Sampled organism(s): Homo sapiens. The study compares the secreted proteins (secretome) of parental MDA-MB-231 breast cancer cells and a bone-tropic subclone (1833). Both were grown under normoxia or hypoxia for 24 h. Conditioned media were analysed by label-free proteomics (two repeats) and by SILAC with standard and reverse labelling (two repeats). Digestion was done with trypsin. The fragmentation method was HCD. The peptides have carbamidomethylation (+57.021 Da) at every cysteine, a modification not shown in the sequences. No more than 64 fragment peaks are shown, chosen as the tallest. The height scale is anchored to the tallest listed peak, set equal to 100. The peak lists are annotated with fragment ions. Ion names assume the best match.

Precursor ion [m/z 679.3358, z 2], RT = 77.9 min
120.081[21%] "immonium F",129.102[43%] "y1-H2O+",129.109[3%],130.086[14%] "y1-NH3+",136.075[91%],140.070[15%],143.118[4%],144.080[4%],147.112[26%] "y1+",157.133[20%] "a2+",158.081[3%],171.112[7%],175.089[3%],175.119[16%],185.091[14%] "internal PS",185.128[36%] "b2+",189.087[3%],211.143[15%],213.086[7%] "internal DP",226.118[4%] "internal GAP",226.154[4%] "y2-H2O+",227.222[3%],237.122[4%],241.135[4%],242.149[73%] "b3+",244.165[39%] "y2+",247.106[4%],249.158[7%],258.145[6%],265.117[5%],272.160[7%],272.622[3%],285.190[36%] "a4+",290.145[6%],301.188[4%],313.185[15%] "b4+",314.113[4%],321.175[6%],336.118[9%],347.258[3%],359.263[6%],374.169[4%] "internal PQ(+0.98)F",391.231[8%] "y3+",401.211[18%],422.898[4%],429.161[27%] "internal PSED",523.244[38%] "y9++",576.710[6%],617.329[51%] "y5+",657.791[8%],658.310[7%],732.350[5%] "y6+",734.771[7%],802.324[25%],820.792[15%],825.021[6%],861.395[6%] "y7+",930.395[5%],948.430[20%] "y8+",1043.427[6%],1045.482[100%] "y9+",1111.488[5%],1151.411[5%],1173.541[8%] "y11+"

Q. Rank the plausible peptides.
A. LAGAPSEDPQ(+0.98)FPK
Conf.: almost certain